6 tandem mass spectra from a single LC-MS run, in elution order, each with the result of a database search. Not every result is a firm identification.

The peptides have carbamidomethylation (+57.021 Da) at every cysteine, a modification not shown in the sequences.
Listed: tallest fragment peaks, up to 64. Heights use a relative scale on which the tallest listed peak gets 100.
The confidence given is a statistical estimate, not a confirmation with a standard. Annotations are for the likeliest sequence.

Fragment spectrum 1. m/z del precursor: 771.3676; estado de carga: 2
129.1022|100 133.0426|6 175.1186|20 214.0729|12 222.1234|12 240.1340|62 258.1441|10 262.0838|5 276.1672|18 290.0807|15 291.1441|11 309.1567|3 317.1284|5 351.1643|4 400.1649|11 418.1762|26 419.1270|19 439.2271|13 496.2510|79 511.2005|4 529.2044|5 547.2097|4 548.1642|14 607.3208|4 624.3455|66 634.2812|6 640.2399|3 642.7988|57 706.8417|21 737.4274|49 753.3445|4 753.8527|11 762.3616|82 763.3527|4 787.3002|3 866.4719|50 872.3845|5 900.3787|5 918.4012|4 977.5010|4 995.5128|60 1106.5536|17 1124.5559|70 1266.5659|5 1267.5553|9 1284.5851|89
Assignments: -
Ranked matches: no reliable match
Observed mass: 1540.721 Da

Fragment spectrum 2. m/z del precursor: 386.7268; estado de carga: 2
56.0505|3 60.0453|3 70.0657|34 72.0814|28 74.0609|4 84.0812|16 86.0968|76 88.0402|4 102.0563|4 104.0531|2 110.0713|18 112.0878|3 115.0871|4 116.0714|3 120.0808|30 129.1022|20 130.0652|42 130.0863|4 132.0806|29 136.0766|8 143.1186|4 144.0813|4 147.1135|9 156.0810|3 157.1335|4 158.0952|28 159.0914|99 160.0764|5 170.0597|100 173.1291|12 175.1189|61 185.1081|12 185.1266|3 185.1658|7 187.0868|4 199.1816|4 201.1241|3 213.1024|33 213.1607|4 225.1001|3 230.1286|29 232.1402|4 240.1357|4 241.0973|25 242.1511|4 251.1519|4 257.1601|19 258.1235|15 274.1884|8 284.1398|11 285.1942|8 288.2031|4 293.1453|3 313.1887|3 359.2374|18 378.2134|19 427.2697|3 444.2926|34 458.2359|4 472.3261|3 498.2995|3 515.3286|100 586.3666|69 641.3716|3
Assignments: [(515.33, "y5"), (159.09, "imm. W"), (86.10, "imm. L/I"), (586.37, "y6"), (175.12, "y1"), (444.29, "y4"), (230.13, "a2"), (72.08, "imm. V"), (378.21, "prec-NH3 2+"), (257.16, "y2-NH3"), (258.12, "b2"), (274.19, "y2"), (185.17, "internal-IV-CO"), (242.15, "internal-AGI"), (213.16, "internal-IV"), (498.30, "y5-NH3"), (313.19, "internal-AAGI"), (427.27, "y4-NH3"), (112.09, "imm. R-NH3")]
Ranked matches:
  WAAGIVR - high
Elemental formula: C36H57N11O8 | Backbone bonds with an ion: 5 of 6 | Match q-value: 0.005 | From protein: Uncharacterized protein (DPMN_013757, A0A9D4S3Y4) | Protein positions: 413-419 | Protein's organism: Dreissena polymorpha | Observed mass: 771.439 Da | Order taken from the database: G4-I5

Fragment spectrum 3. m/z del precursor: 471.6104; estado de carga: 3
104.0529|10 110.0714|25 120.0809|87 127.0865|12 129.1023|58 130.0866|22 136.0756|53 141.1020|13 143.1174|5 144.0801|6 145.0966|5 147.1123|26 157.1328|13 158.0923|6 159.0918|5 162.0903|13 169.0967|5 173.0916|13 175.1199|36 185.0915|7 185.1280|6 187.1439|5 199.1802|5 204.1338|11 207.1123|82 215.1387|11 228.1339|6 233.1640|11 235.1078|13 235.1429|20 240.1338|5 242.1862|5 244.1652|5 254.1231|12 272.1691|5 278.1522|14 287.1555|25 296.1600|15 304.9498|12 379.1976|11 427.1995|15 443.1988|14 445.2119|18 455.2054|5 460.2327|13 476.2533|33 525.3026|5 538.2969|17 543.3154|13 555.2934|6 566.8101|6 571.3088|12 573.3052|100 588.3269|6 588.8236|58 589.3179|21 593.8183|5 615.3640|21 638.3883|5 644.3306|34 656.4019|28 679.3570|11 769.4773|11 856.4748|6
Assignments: -
Ranked matches: no reliable match
Observed mass: 1411.809 Da

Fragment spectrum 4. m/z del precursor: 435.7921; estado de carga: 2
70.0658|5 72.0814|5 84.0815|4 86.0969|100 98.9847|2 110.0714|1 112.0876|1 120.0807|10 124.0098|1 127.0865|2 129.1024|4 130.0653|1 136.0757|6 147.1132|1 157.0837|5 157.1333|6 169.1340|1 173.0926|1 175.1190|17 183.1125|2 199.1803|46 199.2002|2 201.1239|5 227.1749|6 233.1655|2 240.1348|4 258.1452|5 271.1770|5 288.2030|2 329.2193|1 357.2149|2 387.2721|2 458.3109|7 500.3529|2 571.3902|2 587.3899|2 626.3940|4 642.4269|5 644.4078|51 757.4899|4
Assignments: [(86.10, "imm. L/I"), (644.41, "y6"), (199.18, "a2"), (175.12, "y1"), (227.17, "b2"), (271.18, "y2-NH3"), (201.12, "internal-SL"), (72.08, "imm. V"), (258.15, "internal-IGS"), (757.49, "y7"), (626.39, "y6-H2O"), (240.13, "internal-IGS-H2O"), (387.27, "y3"), (587.39, "y5"), (357.21, "internal-GSLV"), (183.11, "internal-SL-H2O"), (500.35, "y4"), (288.20, "y2"), (112.09, "imm. R-NH3")]
Ranked matches:
  LIGSLVLR - very high
Elemental formula: C40H75N11O10 | Backbone bonds with an ion: 7 of 7 | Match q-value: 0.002 | From protein: Cadherin domain-containing protein (DPMN_036535, A0A9D4MB22) | Protein positions: 266-273 | Protein's organism: Dreissena polymorpha | Observed mass: 869.570 Da | Order taken from the database: none

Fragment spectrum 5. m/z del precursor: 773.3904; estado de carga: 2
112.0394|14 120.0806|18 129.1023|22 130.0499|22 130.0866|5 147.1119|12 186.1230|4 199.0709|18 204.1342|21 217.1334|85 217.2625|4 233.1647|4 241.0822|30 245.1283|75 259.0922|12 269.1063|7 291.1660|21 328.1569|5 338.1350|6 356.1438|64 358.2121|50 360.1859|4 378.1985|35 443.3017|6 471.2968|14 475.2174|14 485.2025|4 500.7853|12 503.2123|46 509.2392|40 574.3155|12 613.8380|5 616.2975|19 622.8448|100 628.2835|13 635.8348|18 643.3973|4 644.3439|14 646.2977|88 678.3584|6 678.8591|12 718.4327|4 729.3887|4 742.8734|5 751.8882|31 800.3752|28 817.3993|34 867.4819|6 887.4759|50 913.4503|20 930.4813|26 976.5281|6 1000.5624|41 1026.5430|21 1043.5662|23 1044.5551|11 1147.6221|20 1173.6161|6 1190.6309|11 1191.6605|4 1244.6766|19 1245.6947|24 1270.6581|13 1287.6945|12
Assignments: -
Ranked matches: unidentified
Observed mass: 1544.766 Da

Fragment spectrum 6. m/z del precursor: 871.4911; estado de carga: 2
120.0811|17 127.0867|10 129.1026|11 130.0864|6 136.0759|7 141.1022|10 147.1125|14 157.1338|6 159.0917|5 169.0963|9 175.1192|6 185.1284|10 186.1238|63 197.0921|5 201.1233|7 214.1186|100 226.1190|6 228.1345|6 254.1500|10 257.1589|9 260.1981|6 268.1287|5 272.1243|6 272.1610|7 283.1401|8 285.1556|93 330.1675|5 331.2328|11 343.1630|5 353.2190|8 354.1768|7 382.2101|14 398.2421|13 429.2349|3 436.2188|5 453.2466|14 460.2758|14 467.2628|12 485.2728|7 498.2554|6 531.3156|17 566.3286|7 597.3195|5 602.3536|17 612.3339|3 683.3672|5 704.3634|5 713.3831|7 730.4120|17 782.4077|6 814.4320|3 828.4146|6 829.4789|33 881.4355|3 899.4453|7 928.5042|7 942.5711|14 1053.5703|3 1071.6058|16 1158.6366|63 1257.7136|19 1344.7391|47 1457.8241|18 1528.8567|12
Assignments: -
Ranked matches: no peptide assigned
Observed mass: 1740.968 Da

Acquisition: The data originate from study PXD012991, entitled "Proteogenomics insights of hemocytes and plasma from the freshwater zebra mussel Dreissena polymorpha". The biological material was derived from Dreissena polymorpha. Proteins were digested with trypsin. The mass spectrometer used for acquisition was Q Exactive.